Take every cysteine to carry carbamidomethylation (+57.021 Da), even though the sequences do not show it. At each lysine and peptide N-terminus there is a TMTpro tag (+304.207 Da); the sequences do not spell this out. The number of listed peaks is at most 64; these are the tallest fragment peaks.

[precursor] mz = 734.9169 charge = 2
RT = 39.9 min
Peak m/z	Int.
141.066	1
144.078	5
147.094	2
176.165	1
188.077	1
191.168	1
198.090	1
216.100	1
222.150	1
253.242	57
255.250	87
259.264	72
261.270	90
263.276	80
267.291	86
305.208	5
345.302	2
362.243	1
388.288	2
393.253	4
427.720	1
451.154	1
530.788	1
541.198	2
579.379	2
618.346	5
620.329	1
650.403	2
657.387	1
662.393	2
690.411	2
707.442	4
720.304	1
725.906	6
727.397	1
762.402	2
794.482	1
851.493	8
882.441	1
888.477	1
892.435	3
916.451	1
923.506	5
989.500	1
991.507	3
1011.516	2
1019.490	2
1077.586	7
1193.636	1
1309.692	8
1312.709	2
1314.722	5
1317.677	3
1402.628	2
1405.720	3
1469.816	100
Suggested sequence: SPEGSQQK
Est. probability: 0.90
Mods: only the fixed ones; Molecular formula: C50[13C]14H107N13[15N]4O21; Theoretical neutral mass: 1467.8179 Da; Precursor error: +0.9 ppm; Intensity explained: 5%; Bonds covered: 5 of 7; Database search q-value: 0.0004; Stretches of unproven order: P2-E3, Q7-K8
Interpreted peaks: 579.379: y2; 707.442: y3; 794.482: y4; 851.493: y5; 1077.586: y7; 618.346: b3; 762.402: b5; 690.411: y3-NH3; 530.788: y7-NH3^2; 725.906: parent-H2O^2

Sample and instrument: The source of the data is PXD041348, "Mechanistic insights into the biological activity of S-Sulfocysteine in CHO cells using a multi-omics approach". The sample is from Cricetulus griseus. Sample conditions: run type: fraction series; strain: CHO-K1 GS; material: cells; extract: tryptic peptides, high pH reversed-phase fraction; fraction: fraction 2. For digestion, trypsin was used. Measured on timsTOF Pro.